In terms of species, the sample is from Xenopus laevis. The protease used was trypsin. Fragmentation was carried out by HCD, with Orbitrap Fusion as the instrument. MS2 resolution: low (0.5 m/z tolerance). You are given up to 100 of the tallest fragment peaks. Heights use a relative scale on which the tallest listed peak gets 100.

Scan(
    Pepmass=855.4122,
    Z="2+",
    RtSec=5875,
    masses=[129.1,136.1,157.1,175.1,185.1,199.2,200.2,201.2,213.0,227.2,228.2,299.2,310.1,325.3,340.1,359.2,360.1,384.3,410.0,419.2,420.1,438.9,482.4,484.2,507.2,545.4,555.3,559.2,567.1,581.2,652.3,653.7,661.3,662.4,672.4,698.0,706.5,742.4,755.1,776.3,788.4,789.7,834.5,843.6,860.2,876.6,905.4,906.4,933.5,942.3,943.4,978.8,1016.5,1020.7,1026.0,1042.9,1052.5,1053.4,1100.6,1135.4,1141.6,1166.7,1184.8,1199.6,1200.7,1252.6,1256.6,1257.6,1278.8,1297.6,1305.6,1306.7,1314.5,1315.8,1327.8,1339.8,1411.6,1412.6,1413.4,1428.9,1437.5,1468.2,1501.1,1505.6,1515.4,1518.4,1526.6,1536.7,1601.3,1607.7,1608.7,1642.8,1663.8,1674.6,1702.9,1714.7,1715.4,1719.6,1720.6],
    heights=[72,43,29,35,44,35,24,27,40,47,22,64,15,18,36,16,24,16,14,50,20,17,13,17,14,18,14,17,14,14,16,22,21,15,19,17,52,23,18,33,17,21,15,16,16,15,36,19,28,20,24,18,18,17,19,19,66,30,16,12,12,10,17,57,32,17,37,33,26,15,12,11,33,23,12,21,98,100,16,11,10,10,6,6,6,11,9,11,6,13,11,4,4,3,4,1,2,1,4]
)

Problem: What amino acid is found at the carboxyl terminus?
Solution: R (arginine).

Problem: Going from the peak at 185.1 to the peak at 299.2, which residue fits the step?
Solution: Between the peaks lies a gap of 114.1, matching asparagine (N), for which the residue mass is 114.0.

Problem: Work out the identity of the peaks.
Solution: a2 or y1-H2O 157.1, y1 175.1, b2 185.1, b3 299.2, y3 419.2, y5 661.3, y11(2+) 706.5, y6 776.3, y7 905.4, y7 13C 906.4, y8 1052.5, y8 13C 1053.4, y9 1199.6, y9 13C 1200.7, y10-NH3 1297.6, y10 1314.5, y11 1411.6, y11 13C 1412.6

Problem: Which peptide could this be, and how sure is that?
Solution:
1. IANPDFFEDLEPFR (99%)

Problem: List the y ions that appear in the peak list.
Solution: y1, y3, y5, y6, y7, y8, y9, y10 and y11.

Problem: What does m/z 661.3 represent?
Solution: You are looking at y5 at m/z 661.3, which corresponds to the last 5 residues (LEPFR), charge 1+.